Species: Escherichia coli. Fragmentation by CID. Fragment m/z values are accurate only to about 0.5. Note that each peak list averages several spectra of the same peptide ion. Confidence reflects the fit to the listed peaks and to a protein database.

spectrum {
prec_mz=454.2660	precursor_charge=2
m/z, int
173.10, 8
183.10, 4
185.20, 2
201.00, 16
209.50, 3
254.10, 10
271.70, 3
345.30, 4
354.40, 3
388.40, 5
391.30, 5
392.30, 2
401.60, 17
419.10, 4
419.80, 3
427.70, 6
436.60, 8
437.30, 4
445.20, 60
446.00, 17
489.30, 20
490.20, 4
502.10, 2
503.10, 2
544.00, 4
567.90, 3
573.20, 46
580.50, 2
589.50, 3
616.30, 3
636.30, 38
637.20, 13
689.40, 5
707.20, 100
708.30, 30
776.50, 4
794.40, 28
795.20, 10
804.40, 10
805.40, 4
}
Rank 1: LSAFTQLK (secure, 99%)
PTMs: none
Elemental formula: C42H70N10O12
Calculated monoisotopic mass: 906.5175 Da
Explained intensity: 69%
Protein match: Isopentenyl-diphosphate Delta-isomerase (idi, Q46822)
Location: 175-182
Taxon: Escherichia coli
Residues the ladder does not order: Q6-K8
Peak labels: 388.40 -> y3+, 489.30 -> y4+, 636.30 -> y5+, 707.20 -> y6+, 354.40 -> y6++, 794.40 -> y7+, 201.00 -> b2+, 419.10 -> b4+, 689.40 -> y6-H2O+, 776.50 -> y7-H2O+, 183.10 -> b2-H2O+, 254.10 -> b3-H2O+, 502.10 -> b5-H2O+, 173.10 -> a2+, 445.20 -> prec-H2O++, 490.20 -> y4+ M+1, 637.20 -> y5+ M+1, 708.30 -> y6+ M+1